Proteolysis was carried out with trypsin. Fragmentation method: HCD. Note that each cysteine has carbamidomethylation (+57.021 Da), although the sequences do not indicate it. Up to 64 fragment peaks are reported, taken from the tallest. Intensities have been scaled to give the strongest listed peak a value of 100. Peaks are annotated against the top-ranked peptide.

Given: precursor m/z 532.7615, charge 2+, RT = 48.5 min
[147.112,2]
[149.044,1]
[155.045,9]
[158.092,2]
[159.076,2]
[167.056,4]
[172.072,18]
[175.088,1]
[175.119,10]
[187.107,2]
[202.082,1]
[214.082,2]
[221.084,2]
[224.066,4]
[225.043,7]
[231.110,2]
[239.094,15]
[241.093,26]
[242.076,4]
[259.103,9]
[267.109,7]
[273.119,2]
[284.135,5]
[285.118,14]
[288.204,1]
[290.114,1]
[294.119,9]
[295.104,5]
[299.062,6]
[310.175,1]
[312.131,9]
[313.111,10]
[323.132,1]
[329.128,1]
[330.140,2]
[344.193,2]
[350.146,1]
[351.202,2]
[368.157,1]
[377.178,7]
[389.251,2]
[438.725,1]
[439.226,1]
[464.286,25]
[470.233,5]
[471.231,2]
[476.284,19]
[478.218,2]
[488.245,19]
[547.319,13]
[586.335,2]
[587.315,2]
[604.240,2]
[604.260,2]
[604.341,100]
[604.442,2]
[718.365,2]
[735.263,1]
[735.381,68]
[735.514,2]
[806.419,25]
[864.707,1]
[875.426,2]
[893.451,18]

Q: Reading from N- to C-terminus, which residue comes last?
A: That is arginine (R).

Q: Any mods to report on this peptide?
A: No.

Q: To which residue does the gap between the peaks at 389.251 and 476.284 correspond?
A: gap=87.033; residue=serine (S); residue mass=87.032

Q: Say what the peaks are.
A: [(175.119, "y1"), (288.204, "y2"), (389.251, "y3"), (476.284, "y4"), (547.319, "y5"), (604.341, "y6"), (735.381, "y7"), (806.419, "y8"), (893.451, "y9"), (172.072, "b2"), (259.103, "b3"), (330.140, "b4"), (158.092, "y1-NH3"), (586.335, "y6-H2O"), (587.315, "y6-NH3"), (155.045, "b2-NH3"), (241.093, "b3-H2O"), (242.076, "b3-NH3"), (312.131, "b4-H2O"), (313.111, "b4-NH3"), (231.110, "a3"), (159.076, "int. SA"), (202.082, "int. NS"), (273.119, "int. NSA")]

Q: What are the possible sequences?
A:
  GNSAMGASTLR (confidence 99%)

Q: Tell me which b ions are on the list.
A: b2, b3 and b4.